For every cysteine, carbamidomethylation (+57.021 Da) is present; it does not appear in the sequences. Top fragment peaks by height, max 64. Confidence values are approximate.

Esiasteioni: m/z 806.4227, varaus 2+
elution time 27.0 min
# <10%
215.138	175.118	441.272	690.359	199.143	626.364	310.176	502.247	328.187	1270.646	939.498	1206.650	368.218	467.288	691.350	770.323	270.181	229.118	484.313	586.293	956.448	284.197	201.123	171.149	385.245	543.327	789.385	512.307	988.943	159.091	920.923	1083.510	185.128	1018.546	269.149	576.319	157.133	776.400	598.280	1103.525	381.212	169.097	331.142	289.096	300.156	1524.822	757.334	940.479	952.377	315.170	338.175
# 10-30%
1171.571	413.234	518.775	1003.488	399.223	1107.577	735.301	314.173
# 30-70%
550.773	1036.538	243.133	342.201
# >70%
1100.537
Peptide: IEVVAPPTDM[Oxidation]PLSAR
Confidence: 99%
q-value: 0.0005
Observed mass: 1610.831 Da
Stretches of unproven order: I1-E2, P7-D9, P11-A14
Explained peaks:
169.10: AP internal
171.15: VV-CO internal
175.12: y1
199.14: VV internal
201.12: LS internal
215.14: a2
229.12: EV internal
243.13: b2
270.18: VVA internal
310.18: EVV-H2O internal
328.19: EVV internal
342.20: b3
399.22: EVVA internal
441.27: b4
484.31: a5
502.25: y9++
512.31: b5
518.78: y10-CH4SO++
543.33: y5
550.77: y10++
586.29: y11++
626.36: y6-CH4SO
690.36: y6
1003.49: y9
1036.54: y10-CH4SO
1083.51: y10-NH3
1100.54: y10
1107.58: y11-CH4SO
1171.57: y11
1206.65: y12-CH4SO
1270.65: y12

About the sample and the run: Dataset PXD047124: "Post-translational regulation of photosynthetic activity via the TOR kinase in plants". organism=Nicotiana benthamiana. Recorded for this sample: material: leaf. Protease: trypsin. Spectra were recorded on Q Exactive using HCD fragmentation.